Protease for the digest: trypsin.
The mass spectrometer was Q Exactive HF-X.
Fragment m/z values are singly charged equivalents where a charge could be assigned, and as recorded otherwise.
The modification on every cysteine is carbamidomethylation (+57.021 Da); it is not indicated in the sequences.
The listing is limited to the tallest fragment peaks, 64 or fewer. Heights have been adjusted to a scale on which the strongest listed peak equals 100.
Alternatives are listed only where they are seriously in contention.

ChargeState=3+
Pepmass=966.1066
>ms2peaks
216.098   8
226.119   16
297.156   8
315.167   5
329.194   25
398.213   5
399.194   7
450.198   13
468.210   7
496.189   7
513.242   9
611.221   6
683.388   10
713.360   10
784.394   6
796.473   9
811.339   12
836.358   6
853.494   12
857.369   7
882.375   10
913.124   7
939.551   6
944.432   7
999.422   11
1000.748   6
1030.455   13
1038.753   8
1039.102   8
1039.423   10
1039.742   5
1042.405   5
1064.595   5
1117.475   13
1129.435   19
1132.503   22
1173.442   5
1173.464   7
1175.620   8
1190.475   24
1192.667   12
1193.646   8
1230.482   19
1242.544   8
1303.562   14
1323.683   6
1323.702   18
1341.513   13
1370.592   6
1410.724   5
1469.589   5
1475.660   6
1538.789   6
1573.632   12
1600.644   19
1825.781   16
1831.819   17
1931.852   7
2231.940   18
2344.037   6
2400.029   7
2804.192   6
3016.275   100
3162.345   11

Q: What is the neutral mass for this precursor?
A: With 1.00728 as the proton mass, (m/z − 1.00728) × 3 = 2895.298 Da.

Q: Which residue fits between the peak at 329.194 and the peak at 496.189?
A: Gap: 166.995 | Match: serine (S) with phosphorylation | Residue mass: 166.998

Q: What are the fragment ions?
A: y3 (329.194), y11-98 (1132.503), y11 (1230.482), y10 (1129.435), y17-98 (1831.819), y12-17 (1341.513), y7 (811.339), b8 (853.494), y14 (1573.632), y7-98 (713.360), y8 (882.375), b6 (683.388), b7 (796.473), y5-98 (513.242), b11-17 (1175.620), y9-98 (944.432), y4 (496.189), y8-98 (784.394), y5 (611.221), b12 (1323.683), y14-98 (1475.660), b14 (1538.789), y25^2 (1370.592), y4-98 (398.213), y9 (1042.405), b10 (1064.595), b13 (1410.724), y13-17 (1469.589)

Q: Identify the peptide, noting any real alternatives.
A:
- RLELGNLGNPQMSQQTSCASLDS(ph)PGR (99%)